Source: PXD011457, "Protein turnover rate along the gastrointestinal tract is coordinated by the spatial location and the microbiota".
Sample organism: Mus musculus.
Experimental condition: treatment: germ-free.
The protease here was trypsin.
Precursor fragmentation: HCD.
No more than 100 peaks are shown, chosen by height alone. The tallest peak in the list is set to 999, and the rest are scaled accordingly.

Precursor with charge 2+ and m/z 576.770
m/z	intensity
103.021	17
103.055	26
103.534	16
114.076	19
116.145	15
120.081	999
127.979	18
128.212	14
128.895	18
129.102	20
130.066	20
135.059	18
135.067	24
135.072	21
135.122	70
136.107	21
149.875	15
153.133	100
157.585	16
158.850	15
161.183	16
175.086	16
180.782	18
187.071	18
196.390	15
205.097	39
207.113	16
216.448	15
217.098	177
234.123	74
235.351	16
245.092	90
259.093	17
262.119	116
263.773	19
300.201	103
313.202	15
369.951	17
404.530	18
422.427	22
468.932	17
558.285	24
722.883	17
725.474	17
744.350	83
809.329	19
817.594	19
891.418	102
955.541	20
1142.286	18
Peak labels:
- 153.133: y1
- 300.201: y2
- 558.285: y4
- 744.350: y6
- 891.418: y7
- 262.119: b2
- 135.122: y1-H2O
- 136.107: y1-NH3
- 245.092: b2-NH3
- 234.123: a2
- 187.071: internal GE
- 205.097: internal FG
- 259.093: internal EE
- 120.081: immonium F
Rank 1: FNFGEEEFK(+6)
Assignment confidence: almost certain
Modifications: a heavy SILAC label on K9 | Chemical formula: C48[13C]6H71N11O17 | Backbone bonds with an ion: 5 of 8 | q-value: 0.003 | Protein: ATP-dependent RNA helicase DDX1 (Ddx1, Q91VR5) | Stretches of unproven order: F1-N2, G4-E5